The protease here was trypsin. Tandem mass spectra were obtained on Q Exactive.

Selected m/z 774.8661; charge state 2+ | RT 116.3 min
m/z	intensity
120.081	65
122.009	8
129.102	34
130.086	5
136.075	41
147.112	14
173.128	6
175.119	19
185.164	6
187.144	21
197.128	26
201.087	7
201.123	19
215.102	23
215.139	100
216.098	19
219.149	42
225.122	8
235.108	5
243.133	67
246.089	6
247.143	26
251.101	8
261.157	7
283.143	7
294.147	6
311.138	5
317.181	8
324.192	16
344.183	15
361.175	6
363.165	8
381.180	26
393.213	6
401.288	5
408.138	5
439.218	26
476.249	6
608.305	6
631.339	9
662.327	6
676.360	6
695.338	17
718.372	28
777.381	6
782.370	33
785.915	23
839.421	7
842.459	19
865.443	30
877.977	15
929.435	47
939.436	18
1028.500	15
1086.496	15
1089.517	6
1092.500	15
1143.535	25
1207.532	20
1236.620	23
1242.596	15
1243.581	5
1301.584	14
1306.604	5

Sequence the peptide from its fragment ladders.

Precursor m/z = 774.8661, charge = 2+, neutral mass = 1547.718 Da.

Stepping through the y ions from the C-terminus, beginning from water plus a proton (19.018):
y1 147.112: +128.094 = K
y2 294.147: +147.035 = M(+15.99)
y3 381.180: +87.033 = S
y5 608.305: +227.125 = a gap, perhaps A + R, or L/I + N, or Q + V
y6 695.338: +87.033 = S
y7 782.370: +87.032 = S
y8 929.435: +147.065 = F
y9 1092.500: +163.065 = Y
y10 1207.532: +115.032 = D
y11 1306.604: +99.072 = V
Beyond the last y ion, up to the whole peptide (MH+): 242.12 = a gap, perhaps E + L/I, or K + N, or N + Q

So far the sequence reads {242.12}VDYFSS{227.125}SM(ox)K, with masses in place of the unread parts.

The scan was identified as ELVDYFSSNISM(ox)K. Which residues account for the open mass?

- EL: calculated 242.127, observed 242.12
- NI: calculated 227.127, observed 227.125
Total: 1547.718 Da calculated, 1547.718 Da from the precursor.

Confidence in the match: confident, 99%
Ions assigned: {"120.081": "imm F", "129.102": "y1-H2O+", "130.086": "y1-NH3+", "136.075": "imm Y", "147.112": "y1+", "173.128": "int IS-CO", "201.123": "int IS", "215.102": "int VD", "215.139": "a2+", "225.122": "b2-H2O+", "235.108": "int FS", "243.133": "b2+", "283.143": "int YF-CO", "294.147": "y2+", "311.138": "int YF", "317.181": "y3-CH4SO+", "324.192": "b3-H2O+", "363.165": "y3-H2O+", "381.180": "y3+", "439.218": "b4-H2O+", "476.249": "y4-H2O+", "608.305": "y5+", "631.339": "y6-CH4SO+", "695.338": "y6+", "718.372": "y7-CH4SO+", "782.370": "y7+", "865.443": "y8-CH4SO+", "929.435": "y8+", "1028.500": "y9-CH4SO+", "1092.500": "y9+", "1143.535": "y10-CH4SO+", "1207.532": "y10+", "1242.596": "y11-CH4SO+", "1306.604": "y11+"}